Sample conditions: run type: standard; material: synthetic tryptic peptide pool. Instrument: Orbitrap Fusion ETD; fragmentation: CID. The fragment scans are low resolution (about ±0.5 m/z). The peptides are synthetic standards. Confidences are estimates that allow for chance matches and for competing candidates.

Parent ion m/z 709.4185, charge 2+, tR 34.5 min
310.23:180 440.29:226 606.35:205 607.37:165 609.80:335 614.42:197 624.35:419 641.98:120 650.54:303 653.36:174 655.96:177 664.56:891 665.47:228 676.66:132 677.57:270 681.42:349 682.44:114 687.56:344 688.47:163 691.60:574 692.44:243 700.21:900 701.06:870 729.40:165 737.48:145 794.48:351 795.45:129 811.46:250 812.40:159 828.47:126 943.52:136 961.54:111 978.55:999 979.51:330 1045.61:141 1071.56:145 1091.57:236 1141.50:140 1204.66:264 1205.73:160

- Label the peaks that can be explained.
  - 681.42: y7
- 794.48: y8
- 978.55: y10
- 1091.57: y11
- 1204.66: y12
- 440.29: b4
- 737.48: b7
- 1045.61: b11
- 961.54: y10-NH3
- 310.23: b3-NH3
- 606.35: b6-H2O or y6-H2O
- 624.35: y6 or b6
- 700.21: precursor-H2O²⁺
- 682.44: y7 iso1
- 795.45: y8 iso1
- 979.51: y10 iso1
- 1205.73: y12 iso1

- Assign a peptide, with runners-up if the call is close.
  GRLLPSLGPPGPTR (prob. 99%)

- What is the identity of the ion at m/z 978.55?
  m/z 978.55 is due to y10, that is, the last 10 residues (PSLGPPGPTR), charge 1+.

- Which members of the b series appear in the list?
  b4, b7 and b11.